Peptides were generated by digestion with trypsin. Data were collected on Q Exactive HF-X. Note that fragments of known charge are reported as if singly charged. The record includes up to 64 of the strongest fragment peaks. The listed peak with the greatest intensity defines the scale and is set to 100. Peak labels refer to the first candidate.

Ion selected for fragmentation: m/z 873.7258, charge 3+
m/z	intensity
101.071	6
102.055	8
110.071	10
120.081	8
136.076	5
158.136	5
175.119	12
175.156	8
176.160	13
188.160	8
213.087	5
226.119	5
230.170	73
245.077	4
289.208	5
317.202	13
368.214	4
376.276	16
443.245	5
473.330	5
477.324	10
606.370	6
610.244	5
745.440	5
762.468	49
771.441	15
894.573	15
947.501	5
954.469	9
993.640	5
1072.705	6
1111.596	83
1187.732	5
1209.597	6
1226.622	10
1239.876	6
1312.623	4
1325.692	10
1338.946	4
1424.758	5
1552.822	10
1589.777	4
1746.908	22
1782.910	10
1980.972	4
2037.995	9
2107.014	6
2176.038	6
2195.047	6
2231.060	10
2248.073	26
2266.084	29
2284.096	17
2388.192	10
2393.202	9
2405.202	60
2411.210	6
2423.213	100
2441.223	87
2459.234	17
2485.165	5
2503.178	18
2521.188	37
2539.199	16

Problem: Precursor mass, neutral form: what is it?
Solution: 2618.156 Da; that is (m/z − 1.00728) times 3.

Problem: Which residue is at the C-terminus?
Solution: K, that is, lysine.

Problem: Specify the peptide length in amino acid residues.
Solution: 18 residues in total.

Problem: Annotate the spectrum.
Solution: 376.28 y1 | 477.32 y2 | 606.37 y3 | 762.47 y4 | 1111.60 y7 | 1226.62 y8 | 1325.69 y9 | 1424.76 y10 | 1552.82 y11 | 1782.91 y13 | 317.20 b1 | 745.44 y4-NH3 | 947.50 y6-NH3 | 1209.60 y8-NH3 | 1980.97 y15-H3PO4 | 2038.00 y16-H3PO4 | 443.25 b3-H3PO4 | 610.24 b4-H3PO4 | 289.21 a1 | 101.07 immonium Q | 102.06 immonium E | 120.08 immonium F | 230.17 intact tag

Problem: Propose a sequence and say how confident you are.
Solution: [+229.1629]-SS[+79.9663]GS[+79.9663]ETEQVVDFSDRETK[+229.1629] (85%); alternatively [+229.1629]-SS[+79.9663]GSET[+79.9663]EQVVDFSDRETK[+229.1629] (10%)
The fragments leave the site open.

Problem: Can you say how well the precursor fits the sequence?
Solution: The deviation from the calculated m/z of 873.7258 is 0.0 ppm.